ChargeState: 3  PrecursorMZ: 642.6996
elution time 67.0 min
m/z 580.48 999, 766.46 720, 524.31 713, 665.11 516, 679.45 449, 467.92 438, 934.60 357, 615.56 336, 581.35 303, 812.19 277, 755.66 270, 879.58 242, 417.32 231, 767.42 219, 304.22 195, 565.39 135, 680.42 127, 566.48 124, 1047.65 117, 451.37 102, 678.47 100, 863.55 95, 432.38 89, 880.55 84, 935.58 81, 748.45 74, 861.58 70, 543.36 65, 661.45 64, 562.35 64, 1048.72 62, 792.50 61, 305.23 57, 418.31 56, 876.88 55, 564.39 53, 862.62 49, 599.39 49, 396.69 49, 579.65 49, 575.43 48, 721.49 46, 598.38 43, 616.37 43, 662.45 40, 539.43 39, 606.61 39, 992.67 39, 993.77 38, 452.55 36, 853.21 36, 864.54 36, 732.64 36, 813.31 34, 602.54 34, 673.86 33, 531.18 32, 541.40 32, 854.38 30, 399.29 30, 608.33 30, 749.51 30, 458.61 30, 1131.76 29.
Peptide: (+304.21)-SSELAAALLSVYLER
Assignment confidence: 99%
Mods: an iTRAQ 8-plex tag on the N-terminus; Calculated mass: 1925.0776 Da; Bond coverage: 10 of 14; Neutral mass: 1925.077 Da; Order taken from the database: S1-E3, V11-Y12, E14-R15
Ion assignments:
m/z 580.48 999 "y4 or a3", 766.46 720 "y6", 524.31 713 "b8 2+", 665.11 516 "b11-H2O 2+", 679.45 449 "y5", 467.92 438 "b7 2+", 934.60 357 "b7", 615.56 336 "b10-H2O 2+", 581.35 303 "none", 812.19 277 "b13 2+", 755.66 270 "b12 2+", 879.58 242 "y7", 417.32 231 "y3", 767.42 219 "y6 isotope", 304.22 195 "y2", 565.39 135 "none", 680.42 127 "y5 isotope", 566.48 124 "none", 1047.65 117 "b8", 451.37 102 "a2", 678.47 100 "none", 863.55 95 "b6", 432.38 89 "none", 880.55 84 "y7 isotope", 935.58 81 "b7 isotope", 748.45 74 "y6-H2O", 861.58 70 "y7-H2O", 543.36 65 "none", 661.45 64 "y5-H2O", 562.35 64 "y4-H2O", 1048.72 62 "b8 isotope", 792.50 61 "b5", 305.23 57 "none", 418.31 56 "y3 isotope", 876.88 55 "none", 564.39 53 "none", 862.62 49 "y7-H2O isotope", 599.39 49 "none", 396.69 49 "none", 579.65 49 "none", 575.43 48 "none", 721.49 46 "b4", 598.38 43 "none", 616.37 43 "none", 662.45 40 "none", 539.43 39 "none", 606.61 39 "none", 992.67 39 "y8", 993.77 38 "none", 452.55 36 "none", 853.21 36 "none", 864.54 36 "b6 isotope", 732.64 36 "none", 813.31 34 "none", 602.54 34 "none", 673.86 33 "none", 531.18 32 "none", 541.40 32 "none", 854.38 30 "none", 399.29 30 "y3-H2O", 608.33 30 "b3", 749.51 30 "none", 458.61 30 "none", 1131.76 29 "none".

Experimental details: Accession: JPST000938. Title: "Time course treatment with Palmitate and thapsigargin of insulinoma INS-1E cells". Sampled organism(s): Rattus rattus. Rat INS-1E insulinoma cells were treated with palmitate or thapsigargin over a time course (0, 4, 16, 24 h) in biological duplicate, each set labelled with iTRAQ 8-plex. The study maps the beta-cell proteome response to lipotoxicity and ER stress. The sample: material: INS-1E insulinoma cells; strain: INS-1E. For digestion, trypsin was used. MS instrument: LTQ Orbitrap Velos | fragmentation: CID. Fragment m/z values are accurate only to about 0.5.